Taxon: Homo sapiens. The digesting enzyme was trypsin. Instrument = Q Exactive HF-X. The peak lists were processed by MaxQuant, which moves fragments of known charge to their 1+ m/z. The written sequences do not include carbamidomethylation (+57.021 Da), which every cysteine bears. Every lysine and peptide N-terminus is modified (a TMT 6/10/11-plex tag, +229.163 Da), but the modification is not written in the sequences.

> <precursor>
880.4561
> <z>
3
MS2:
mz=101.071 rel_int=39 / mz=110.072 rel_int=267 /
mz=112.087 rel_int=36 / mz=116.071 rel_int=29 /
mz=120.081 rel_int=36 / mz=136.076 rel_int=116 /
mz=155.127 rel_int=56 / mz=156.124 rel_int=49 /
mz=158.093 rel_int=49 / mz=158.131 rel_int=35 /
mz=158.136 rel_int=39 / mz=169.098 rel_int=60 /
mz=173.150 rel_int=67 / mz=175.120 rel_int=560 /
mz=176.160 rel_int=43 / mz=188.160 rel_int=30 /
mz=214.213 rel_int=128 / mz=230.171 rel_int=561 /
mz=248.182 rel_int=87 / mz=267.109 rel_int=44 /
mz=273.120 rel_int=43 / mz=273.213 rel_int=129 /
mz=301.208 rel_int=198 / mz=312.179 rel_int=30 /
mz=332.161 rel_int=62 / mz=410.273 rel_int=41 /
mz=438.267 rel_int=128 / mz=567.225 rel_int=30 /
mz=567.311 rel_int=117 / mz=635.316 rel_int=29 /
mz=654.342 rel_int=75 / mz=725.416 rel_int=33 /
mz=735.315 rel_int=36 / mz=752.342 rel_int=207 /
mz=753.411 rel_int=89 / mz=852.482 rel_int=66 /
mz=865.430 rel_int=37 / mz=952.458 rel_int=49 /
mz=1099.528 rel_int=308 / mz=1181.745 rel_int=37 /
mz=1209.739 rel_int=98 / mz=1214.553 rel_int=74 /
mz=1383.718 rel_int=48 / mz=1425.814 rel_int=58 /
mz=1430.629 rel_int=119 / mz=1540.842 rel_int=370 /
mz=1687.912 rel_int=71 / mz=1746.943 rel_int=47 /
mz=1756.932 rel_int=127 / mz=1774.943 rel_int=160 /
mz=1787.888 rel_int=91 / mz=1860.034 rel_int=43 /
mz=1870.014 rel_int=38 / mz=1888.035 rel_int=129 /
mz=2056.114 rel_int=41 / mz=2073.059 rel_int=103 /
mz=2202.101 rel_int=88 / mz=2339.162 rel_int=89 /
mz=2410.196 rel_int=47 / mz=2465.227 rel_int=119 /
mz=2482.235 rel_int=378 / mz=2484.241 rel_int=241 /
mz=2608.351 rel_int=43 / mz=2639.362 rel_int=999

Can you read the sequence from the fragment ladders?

Precursor m/z 880.4561, charge 3+, neutral mass 2638.346 Da.

The y series is read from the C-terminus and starts from water plus a proton (19.018):
y1 175.120: +156.102 = R
y? 752.342: +577.222 = residues left unassigned
y? 865.430: +113.088 = L/I
y? 952.458: +87.028 = S
y? 1099.528: +147.070 = F
y? 1214.553: +115.025 = D
y? 1430.629: +216.076 = possibly D + T, or E + S
y? 1787.888: +357.259 = K(+229.16)
y? 2073.059: +285.171 = residues left unassigned
y? 2202.101: +129.042 = E
y? 2339.162: +137.061 = H
MH+ minus the last y ion: 300.19 = A with the terminal +229.16

b ladder (N-terminus first), start = proton (1.007):
b1 301.208: +300.201 = A with the terminal +229.16
b2 438.267: +137.059 = H
b3 567.311: +129.044 = E
b4 654.342: +87.031 = S
b5 753.411: +99.069 = V
b6 852.482: +99.071 = V
b7 1209.739: +357.257 = K(+229.16)
b9 1425.814: +216.075 = possibly D + T, or E + S
b10 1540.842: +115.028 = D
b11 1687.912: +147.070 = F
b12 1774.943: +87.031 = S
b13 1888.035: +113.092 = L/I
b15 2056.114: +168.079 = possibly A + P

Joining the ladders at b 2056.114 and y 175.120: 409.13 = residues left unassigned

Result: AHESVVK{216.075}DFSL{168.079}{409.13}R, incomplete where a mass is shown. Any L could be I.

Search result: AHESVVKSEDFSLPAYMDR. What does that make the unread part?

SE accounts for the 216.075 gap (calc. 216.075).
PA accounts for the 168.079 gap (calc. 168.090).
YMD accounts for the 409.13 gap (calc. 409.131).
Peptide mass: 2638.347 Da (calculated).

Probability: 99%
Ion assignments: 110.072: imm(H), 112.087: imm(R-NH3), 120.081: imm(F), 136.076: imm(Y), 158.093: y1-NH3, 169.098: int. PA, 175.120: y1, 230.171: tag ion, 267.109: int. HE, 273.120: y2-NH3, 273.213: a1, 301.208: b1, 332.161: int. PAY, 410.273: a2, 438.267: b2, 567.225: y4-NH3, 567.311: b3, 654.342: b4, 725.416: a5, 735.315: y6-NH3, 752.342: y6, 753.411: b5, 852.482: b6, 865.430: y7, 952.458: y8, 1099.528: y9, 1181.745: a7, 1209.739: b7, 1214.553: y10, 1425.814: b9, 1430.629: y12, 1540.842: b10, 1687.912: b11, 1746.943: a12, 1756.932: b12-H2O, 1774.943: b12, 1787.888: y13, 1860.034: a13, 1870.014: b13-H2O, 1888.035: b13, 2056.114: b15, 2073.059: y16, 2202.101: y17, 2339.162: y18, 2639.362: precursor